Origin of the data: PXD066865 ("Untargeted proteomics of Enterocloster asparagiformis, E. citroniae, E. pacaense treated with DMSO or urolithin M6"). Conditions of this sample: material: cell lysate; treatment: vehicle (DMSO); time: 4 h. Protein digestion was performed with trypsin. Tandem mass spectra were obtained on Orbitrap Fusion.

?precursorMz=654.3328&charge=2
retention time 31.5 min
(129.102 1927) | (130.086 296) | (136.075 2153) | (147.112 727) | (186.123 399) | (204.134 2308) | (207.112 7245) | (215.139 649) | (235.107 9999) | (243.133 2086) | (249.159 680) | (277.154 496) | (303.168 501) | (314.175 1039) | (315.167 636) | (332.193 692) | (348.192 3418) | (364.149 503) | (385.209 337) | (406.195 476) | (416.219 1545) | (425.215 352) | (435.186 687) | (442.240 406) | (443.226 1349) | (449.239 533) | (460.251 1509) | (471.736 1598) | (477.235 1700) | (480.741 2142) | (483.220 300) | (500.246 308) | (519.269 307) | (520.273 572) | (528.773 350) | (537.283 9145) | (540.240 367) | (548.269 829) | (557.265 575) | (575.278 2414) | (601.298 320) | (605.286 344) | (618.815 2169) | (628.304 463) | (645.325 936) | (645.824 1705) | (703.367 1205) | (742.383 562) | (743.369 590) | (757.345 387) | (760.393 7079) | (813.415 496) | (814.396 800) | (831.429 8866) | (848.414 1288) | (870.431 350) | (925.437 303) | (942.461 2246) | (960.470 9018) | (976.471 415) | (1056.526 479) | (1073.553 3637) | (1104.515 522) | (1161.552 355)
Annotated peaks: 129.102 y1-H2O; 130.086 y1-NH3; 136.075 Imm-Y; 147.112 y1; 186.123 y2-H2O; 204.134 y2; 207.112 a2; 215.139 int IE-CO; 235.107 b2; 243.133 int IE; 249.159 int YI-CO; 277.154 int YI; 315.167 y3-NH3; 332.193 y3; 348.192 b3; 406.195 int YIE; 416.219 y8++; 442.240 y4-H2O; 443.226 y4-NH3; 449.239 a4; 460.251 y4; 471.736 y9-H2O++; 477.235 b4; 480.741 y9++; 500.246 int KDQQ; 520.273 a5; 528.773 y10-NH3++; 537.283 y10++; 548.269 b5; 557.265 y5-H2O; 575.278 y5; 605.286 b6; 618.815 y11++; 645.325 precursor-H2O++; 645.824 precursor-NH3++; 703.367 y6; 742.383 y7-H2O; 743.369 y7-NH3; 760.393 y7; 813.415 y8-H2O; 814.396 y8-NH3; 831.429 y8; 848.414 b8; 942.461 y9-H2O; 960.470 y9; 976.471 b9; 1056.526 y10-NH3; 1073.553 y10; 1161.552 b11
Peptide call: AYIEAGKDQQGK (almost certain, 99%)
Modified residues: none
Chemical formula: C56H90N16O20
Calculated mass: 1306.6517 Da
Mass error: -0.5 ppm
Protein match: Fructose-1,6-bisphosphate aldolase, class II (fba, C0CU23)